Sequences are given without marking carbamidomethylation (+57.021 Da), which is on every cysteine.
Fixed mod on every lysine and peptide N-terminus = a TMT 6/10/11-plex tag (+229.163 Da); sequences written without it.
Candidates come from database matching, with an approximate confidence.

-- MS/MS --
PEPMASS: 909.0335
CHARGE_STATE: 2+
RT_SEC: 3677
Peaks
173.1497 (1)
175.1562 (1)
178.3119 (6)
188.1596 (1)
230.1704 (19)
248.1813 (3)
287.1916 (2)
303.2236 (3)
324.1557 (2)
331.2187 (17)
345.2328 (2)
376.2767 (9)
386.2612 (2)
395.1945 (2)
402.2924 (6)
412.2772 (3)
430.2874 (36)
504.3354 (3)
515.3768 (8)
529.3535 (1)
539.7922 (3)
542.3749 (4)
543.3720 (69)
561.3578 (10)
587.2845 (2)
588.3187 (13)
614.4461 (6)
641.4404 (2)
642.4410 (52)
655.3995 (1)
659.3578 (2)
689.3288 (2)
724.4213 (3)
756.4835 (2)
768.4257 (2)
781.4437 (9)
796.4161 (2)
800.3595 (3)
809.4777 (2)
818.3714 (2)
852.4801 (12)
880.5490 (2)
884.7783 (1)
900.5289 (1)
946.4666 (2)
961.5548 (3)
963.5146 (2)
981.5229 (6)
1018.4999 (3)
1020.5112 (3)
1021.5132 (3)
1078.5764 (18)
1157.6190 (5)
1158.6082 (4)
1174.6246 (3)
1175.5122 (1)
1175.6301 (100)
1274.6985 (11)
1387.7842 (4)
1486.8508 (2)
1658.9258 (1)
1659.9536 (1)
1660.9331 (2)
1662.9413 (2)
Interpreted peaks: tag ion at 230.1704, a1 at 303.2236, internal PPE at 324.1557, b1 at 331.2187, y1 at 376.2767, internal PPEA at 395.1945, a2 at 402.2924, b2-H2O at 412.2772, b2 at 430.2874, y2 at 504.3354, a3 at 515.3768, y8++ at 539.7922, b3 at 543.3720, y3 at 561.3578, y9++ at 588.3187, a4 at 614.4461, b4 at 642.4410, y4 at 724.4213, y5 at 781.4437, y6 at 852.4801, prec-NH3++ at 900.5289, y7-H2O at 963.5146, y7 at 981.5229, y8 at 1078.5764, y9-H2O at 1157.6190, y9-NH3 at 1158.6082, y9 at 1175.6301, y10 at 1274.6985, y11 at 1387.7842, y12 at 1486.8508
Interpretation: TVIVPPEAGYGQK (0.99)
Modifications: only the fixed ones
Elemental formula: C78[13C]8H139N17[15N]2O23
Calculated mass: 1816.0500 Da
Mass error: +1.3 ppm
Bond coverage: 12 of 12
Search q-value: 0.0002
Precursor neutral mass: 1816.052 Da
Order not fixed by the main ion series: none

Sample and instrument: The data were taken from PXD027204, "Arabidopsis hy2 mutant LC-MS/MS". The sample was prepared from Arabidopsis thaliana. Sample conditions: strain: Col-4; material: seedlings; genotype: wild type; medium: half-strength Murashige and Skoog, 1% sucrose, agar; fraction: 5. The protein sample was treated with trypsin for digestion. Mass spectrometer: Orbitrap Fusion Lumos. Fragmentation method: HCD.